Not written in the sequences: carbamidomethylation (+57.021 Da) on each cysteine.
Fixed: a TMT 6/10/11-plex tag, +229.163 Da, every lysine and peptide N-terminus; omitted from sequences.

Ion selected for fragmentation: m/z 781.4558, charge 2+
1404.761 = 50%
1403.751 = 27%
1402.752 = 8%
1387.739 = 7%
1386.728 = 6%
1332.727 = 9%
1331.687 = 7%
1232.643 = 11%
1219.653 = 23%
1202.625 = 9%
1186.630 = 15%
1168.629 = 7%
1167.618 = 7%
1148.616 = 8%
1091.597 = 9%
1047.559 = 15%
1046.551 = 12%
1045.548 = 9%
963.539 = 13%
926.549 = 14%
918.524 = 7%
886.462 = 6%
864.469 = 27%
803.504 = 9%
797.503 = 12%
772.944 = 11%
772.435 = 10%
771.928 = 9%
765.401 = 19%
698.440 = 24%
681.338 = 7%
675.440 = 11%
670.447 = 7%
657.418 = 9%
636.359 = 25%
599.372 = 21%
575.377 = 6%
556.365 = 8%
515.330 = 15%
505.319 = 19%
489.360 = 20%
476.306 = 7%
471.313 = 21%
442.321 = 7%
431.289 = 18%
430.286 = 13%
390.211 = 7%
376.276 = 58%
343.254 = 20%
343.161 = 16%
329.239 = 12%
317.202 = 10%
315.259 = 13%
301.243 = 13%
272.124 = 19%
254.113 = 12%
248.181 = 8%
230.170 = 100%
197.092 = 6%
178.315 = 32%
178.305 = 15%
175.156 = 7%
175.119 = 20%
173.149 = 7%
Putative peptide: LQQVVEMEK
Est. probability: 99%
Formula: C63[13C]8H122N14[15N]2O20S
Calculated mass: 1560.8951 Da
Explained intensity: 47%
Backbone bonds with an ion: 8 of 8
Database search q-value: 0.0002
Measured neutral mass: 1560.897 Da
Residues the ladder does not order: none
Ions assigned: 230.170 cleaved tag, 315.259 a1, 343.254 b1, 376.276 y1, 471.313 b2, 505.319 y2, 599.372 b3, 636.359 y3, 670.447 a4, 698.440 b4, 765.401 y4, 772.944 precursor-NH3^2+, 797.503 b5, 864.469 y5, 926.549 b6, 963.539 y6, 1091.597 y7, 1168.629 b8-H2O, 1186.630 b8, 1202.625 y8-NH3, 1219.653 y8

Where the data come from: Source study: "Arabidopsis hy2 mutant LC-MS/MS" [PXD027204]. This one is from Arabidopsis thaliana. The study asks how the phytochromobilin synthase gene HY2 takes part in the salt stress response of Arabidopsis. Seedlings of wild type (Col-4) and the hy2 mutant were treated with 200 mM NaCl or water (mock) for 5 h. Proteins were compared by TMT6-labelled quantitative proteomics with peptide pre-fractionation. Sample conditions: strain: Col-4; material: seedlings; genotype: wild type; medium: half-strength Murashige and Skoog, 1% sucrose, agar; fraction: 5. The protease used was trypsin. Spectra were recorded on Orbitrap Fusion Lumos using HCD fragmentation.